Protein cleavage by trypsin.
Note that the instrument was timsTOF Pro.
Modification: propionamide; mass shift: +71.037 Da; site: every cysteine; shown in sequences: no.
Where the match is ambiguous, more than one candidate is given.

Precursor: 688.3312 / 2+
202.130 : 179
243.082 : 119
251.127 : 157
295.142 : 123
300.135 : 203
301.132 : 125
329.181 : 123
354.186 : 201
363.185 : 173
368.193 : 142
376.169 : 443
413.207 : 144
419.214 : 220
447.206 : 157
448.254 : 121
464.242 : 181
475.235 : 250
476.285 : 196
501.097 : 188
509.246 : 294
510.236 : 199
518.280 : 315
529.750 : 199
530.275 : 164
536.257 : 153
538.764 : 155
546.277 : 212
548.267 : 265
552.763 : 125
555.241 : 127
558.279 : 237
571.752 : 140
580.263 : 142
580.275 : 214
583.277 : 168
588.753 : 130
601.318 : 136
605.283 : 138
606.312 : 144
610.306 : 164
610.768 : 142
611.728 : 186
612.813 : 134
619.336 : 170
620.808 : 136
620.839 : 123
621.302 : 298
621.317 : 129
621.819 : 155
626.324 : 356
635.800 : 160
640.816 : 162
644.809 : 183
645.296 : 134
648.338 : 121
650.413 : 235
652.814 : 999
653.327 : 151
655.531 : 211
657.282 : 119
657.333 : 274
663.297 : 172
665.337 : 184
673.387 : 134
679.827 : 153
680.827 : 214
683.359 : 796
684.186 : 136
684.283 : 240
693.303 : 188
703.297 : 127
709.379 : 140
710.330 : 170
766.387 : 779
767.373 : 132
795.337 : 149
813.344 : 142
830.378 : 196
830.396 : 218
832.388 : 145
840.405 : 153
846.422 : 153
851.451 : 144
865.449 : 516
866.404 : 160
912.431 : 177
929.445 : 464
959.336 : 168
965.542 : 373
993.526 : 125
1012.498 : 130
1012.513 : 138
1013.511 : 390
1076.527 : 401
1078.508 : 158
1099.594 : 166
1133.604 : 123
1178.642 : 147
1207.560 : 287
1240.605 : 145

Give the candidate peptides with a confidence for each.
APMFVM[Oxidation]GVNHEK
Probability correct: 99%

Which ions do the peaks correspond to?
652.81 → y11²⁺
683.36 → y6
766.39 → y7-CH4SO
865.45 → y8-CH4SO
929.45 → y8
376.17 → internal PMF
1076.53 → y9
626.32 → y5
518.28 → a5
509.25 → y4-H2O
1207.56 → y10
475.24 → internal PMFV
419.21 → a4
546.28 → b5
300.14 → b3
510.24 → y4-NH3
529.75 → y9-H2O²⁺
830.38 → y7
693.30 → b6
665.34 → y6-H2O
912.43 → y8-NH3
447.21 → b4
538.76 → y9²⁺
679.83 → parent-NH3²⁺
413.21 → y3
813.34 → y7-NH3
620.81 → y11-CH4SO²⁺